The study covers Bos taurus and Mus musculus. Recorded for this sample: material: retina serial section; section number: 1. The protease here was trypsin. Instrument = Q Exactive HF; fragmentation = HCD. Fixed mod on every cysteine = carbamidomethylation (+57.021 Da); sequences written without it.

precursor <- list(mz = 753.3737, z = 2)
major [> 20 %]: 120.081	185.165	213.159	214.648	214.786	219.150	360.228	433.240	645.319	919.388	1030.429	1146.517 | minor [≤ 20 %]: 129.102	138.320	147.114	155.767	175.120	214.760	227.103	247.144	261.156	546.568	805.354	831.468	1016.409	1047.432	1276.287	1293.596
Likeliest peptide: VIFVQNCPDTANK
Est. probability: 0.99
Chemical formula: C65H104N18O21S
Mass error: -1.0 ppm
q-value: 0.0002
Taxon: Mus musculus
Marked peaks: 213.159: b2; 185.165: a2; 645.319: y6; 360.228: b3; 1030.429: y9-17; 219.150: FV-28 internal; 120.081: imm F; 1146.517: y10; 433.240: y4; 919.388: y8; 1293.596: y11; 805.354: y7; 147.114: y1; 247.144: FV internal; 261.156: y2; 129.102: y1-18